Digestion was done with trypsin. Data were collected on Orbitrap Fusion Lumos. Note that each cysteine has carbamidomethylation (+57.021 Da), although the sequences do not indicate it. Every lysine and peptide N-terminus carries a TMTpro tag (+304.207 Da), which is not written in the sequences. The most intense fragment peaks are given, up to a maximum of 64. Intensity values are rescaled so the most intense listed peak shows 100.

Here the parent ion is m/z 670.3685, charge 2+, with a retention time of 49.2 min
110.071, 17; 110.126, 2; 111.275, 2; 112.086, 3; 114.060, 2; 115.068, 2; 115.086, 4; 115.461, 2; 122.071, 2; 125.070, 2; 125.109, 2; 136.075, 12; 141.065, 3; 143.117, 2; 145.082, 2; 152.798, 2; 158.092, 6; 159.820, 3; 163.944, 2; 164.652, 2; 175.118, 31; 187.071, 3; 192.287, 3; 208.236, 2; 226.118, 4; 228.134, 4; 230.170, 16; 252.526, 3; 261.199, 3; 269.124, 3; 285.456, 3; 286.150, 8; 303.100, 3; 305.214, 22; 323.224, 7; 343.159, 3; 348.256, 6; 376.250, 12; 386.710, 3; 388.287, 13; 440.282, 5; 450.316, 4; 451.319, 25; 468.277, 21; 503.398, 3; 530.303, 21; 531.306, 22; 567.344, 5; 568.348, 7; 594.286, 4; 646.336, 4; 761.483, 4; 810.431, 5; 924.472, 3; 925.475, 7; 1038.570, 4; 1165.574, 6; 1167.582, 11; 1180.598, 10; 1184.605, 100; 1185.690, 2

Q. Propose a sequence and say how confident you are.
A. {"YVQDNLQR": "95%"}

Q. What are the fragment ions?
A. 175.118 is y1; 530.303 is y4; 468.277 is b1; 567.344 is b2; 810.431 is b4; 924.472 is b5; 158.092 is y1-NH3; 286.150 is y2-NH3; 440.282 is a1; 343.159 is internal VQD; 112.086 is immonium R-NH3; 136.075 is immonium Y; 305.214 is tag ion

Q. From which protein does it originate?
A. Methionine synthase reductase (Mtrr, Q8C1A3), residues 622 to 629.

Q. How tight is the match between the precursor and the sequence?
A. Calculated m/z: 670.3681; error: +0.6 ppm.

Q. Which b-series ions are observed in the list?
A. b1, b2, b4 and b5.